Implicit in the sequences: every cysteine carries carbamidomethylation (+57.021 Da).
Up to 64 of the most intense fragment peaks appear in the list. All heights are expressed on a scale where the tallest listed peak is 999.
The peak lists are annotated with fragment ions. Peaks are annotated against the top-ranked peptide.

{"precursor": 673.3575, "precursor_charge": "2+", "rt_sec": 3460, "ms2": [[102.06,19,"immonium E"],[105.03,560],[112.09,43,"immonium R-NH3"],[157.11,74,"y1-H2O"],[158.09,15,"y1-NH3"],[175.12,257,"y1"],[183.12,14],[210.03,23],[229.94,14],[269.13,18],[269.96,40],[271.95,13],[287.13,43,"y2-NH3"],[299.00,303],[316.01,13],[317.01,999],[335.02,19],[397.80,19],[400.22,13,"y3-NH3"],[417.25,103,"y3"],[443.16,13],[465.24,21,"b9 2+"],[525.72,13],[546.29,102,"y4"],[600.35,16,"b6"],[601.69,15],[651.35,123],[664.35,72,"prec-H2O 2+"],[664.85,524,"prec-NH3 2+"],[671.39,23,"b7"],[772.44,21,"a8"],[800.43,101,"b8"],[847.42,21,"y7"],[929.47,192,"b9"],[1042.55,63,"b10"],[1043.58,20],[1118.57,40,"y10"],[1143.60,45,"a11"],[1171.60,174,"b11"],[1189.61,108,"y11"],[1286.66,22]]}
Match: RAGTLTAEELER (0.99)
Modifications: none | Theoretical neutral mass: 1344.6997 Da | Precursor mass error: +0.5 ppm | Bond coverage: 9 of 11 | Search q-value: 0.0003 | Protein: 40S ribosomal protein S18, putative (Tc00.1047053506679.100, Q4E093) | Residues: 56-67 | Measured neutral mass: 1344.700 Da

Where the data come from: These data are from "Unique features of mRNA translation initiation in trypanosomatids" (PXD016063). The study's record names Leishmania tarentolae and Trypanosoma cruzi strain CL Brener. The study determines the cryo-EM structure of the 43S pre-initiation complex from Trypanosoma cruzi and compares features with mammals. Mass spectrometry identified the protein composition of purified initiation complexes, including a kinetoplastid-specific DDX60-like helicase. The digest was prepared with trypsin. Spectra from Q Exactive.